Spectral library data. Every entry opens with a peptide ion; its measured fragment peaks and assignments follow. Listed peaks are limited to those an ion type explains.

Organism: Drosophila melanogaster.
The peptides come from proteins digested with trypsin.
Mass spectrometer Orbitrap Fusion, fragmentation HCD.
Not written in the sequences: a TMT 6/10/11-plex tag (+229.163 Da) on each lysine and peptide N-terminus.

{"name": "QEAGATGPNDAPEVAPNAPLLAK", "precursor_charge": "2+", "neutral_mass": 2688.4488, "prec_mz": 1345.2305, "peak_mz": [183.1490,211.1439,212.1028,227.1025,230.1700,283.1397,324.2274,326.1706,327.1293,330.2334,354.1768,358.2283,376.2751,384.1508,395.2647,397.2072,398.1663,447.3122,459.2759,487.2707,493.2765,530.3126,558.3078,560.3963,606.3608,615.3291,658.3714,673.4796,686.3663,759.4196,769.4036,770.5330,787.4139,826.4257,841.5702,844.4354,955.6133,1052.6653,1055.5308,1123.7025,1152.5458,1153.5355,1170.5575,1213.5975,1223.5850,1224.5797,1241.5945,1448.8633,1449.8677,1467.6892,1519.9031,1520.9070,1566.7578,1567.7610,1637.7952,1638.7998], "y": [0.05,0.08,0.17,0.14,0.67,0.22,0.04,0.11,0.08,0.15,0.07,0.36,0.57,0.06,0.06,0.10,0.06,0.47,0.16,0.61,0.08,0.08,0.40,0.41,0.06,0.50,0.29,0.05,0.62,0.10,0.11,1.00,0.47,0.09,0.26,0.38,0.06,0.73,0.11,0.23,0.08,0.10,0.71,0.05,0.04,0.06,0.36,0.12,0.13,0.11,0.05,0.07,0.08,0.09,0.07,0.09], "label": ["int PL-CO","int PL","int PN","int PE","cleaved tag","int APN","int PLL","int PEV","int PND","a1","int APNA","b1","y1","int GPND","int APLL","int APEV","int PNDA","y2","a2","b2","int PNAPL","a3","b3","y3","int PNAPLL","b4","a5","y4","b5","a6","b6-H2O","y5","b6","b7-H2O","y6","b7","y7","y8","b9","y9","b10-H2O","b10-NH3","b10","a11","b11-H2O","b11-H2O 13C","b11","y12","y12 13C","b13","y13","y13 13C","b14","b14 13C","b15","b15 13C"]}
Estimated probability: 99%

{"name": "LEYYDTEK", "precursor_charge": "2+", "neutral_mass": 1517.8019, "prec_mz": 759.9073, "peak_mz": [136.0757,230.1699,293.1130,315.2588,343.2538,376.2751,444.3013,472.2961,487.3073,505.3177,588.3547,606.3653,635.3596,703.3820,704.3630,721.3920,750.9011,770.4279,798.4227,884.4557,913.4500,986.5027,996.4876,1014.4960,1047.5187,1115.5452,1125.5262,1143.5388,1158.5521,1176.5608], "y": [0.04,1.00,0.02,0.20,0.27,0.35,0.12,0.46,0.01,0.11,0.02,0.44,0.21,0.02,0.01,0.17,0.04,0.06,0.10,0.17,0.42,0.02,0.02,0.06,0.16,0.03,0.02,0.09,0.03,0.14], "label": ["imm. Y","cleaved tag","int EY","a1","b1","y1","a2","b2","y2-H2O","y2","y3-H2O","y3","b3","y4-H2O","y4-NH3","y4","precursor-H2O²⁺","a4","b4","y5","b5","a6","b6-H2O","b6","y6","a7","b7-H2O","b7","y7-H2O","y7"]}
Estimated probability: 99%